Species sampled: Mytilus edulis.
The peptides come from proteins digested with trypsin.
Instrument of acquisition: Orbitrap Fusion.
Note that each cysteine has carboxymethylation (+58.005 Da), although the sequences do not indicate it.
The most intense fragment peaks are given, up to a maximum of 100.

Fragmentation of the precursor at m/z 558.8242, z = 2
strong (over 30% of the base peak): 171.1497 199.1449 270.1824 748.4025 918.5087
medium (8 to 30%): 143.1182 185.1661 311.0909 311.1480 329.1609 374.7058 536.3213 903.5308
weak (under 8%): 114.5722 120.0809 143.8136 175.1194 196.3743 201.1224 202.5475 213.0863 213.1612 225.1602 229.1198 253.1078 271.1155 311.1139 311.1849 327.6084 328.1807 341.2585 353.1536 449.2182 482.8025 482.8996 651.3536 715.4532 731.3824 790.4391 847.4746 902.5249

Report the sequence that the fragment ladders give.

The neutral mass of the precursor (m/z 558.8242, 2+) is 1115.634 Da.

y series, C-terminal end first, starting from the mass of water plus a proton (19.018):
y1 175.1194: +156.1016 = R
y(n) 536.3213: +361.2019 = unidentified residues
y(n) 651.3536: +115.0323 = D
y(n) 748.4025: +97.0489 = P
y(n) 847.4746: +99.0721 = V
y(n) 918.5087: +71.0341 = A
Taking the last y ion from MH+ leaves 198.13 = a mass that would fit V + V

Take a proton (1.007) as the start and read the b series from the N-terminus:
b2 199.1449: +198.1376 = a mass that would fit V + V
b3 270.1824: +71.0375 = A

Sequence with mass gaps: <gap 198.1376>AVPD<gap 361.2019>R.

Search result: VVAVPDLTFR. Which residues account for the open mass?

VV weighs 198.137, for the gap of 198.1376.
LTF weighs 361.200, for the gap of 361.2019.
Its calculated mass is 1115.634 Da, and the precursor gives 1115.634.

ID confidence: 99%
Fragment matches: 175.1194 [y1]; 536.3213 [y4]; 651.3536 [y5]; 748.4025 [y6]; 374.7058 [y6(2+)]; 847.4746 [y7]; 918.5087 [y8]; 199.1449 [b2]; 270.1824 [b3]; 731.3824 [y6-NH3]; 171.1497 [a2]; 201.1224 [internal-DL-CO]; 213.0863 [internal-PD]; 229.1198 [internal-DL]; 120.0809 [immonium F]